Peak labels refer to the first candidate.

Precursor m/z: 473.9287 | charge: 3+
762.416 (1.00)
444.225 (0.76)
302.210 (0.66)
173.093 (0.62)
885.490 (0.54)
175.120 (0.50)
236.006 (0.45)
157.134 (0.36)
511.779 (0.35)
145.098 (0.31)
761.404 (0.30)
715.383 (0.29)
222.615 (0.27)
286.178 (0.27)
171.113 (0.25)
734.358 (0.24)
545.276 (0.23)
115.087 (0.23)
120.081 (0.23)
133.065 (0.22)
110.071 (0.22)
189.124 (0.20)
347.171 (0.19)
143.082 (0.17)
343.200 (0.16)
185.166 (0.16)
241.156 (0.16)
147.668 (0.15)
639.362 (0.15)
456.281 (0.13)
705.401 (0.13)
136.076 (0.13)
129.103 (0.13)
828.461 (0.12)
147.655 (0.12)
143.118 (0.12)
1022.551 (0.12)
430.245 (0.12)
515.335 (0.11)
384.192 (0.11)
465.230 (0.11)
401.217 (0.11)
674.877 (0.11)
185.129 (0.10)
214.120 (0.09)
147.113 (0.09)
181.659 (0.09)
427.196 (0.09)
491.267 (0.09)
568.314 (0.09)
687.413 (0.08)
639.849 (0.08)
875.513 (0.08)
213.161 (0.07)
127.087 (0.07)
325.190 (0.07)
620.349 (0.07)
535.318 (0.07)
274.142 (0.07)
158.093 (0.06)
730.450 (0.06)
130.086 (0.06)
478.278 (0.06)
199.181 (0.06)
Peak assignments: y1 +R at 175.120, y3 +GD at 347.171, y4 +P at 444.225, y4 2+ at 222.615, y5 +T at 545.276, y7 +GI at 715.383, y8 +L at 828.461, y9 +G at 885.490, y10 +H at 1022.551, y10 2+ at 511.779, y11 2+ +L at 568.314, y13 2+ +AA at 639.362, y14 2+ +A at 674.877, b2 +AA at 143.082, b3 +A at 214.120, b8 at 705.401, b9 +G at 762.416, b10 +I at 875.513, y1-NH3 at 158.093, y4-NH3 at 427.196, a2 at 115.087, int(GL-CO) at 143.118, int(AL-CO) at 157.134, int(GL) at 171.113, int(AL) at 185.129, imm H at 110.071
Match: AAAALHGLGITPGDR
P(correct): 99%
Formula: C61H102N20O19; Monoisotopic mass: 1418.7630 Da; Precursor error: +0.9 ppm; Explained intensity: 51%; Backbone bonds with an ion: 13 of 14; Observed mass: 1418.764 Da

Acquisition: Sample source (organism): Mycobacterium tuberculosis H37Rv. Digestion protease: trypsin. Mass spectrometer: Orbitrap Eclipse.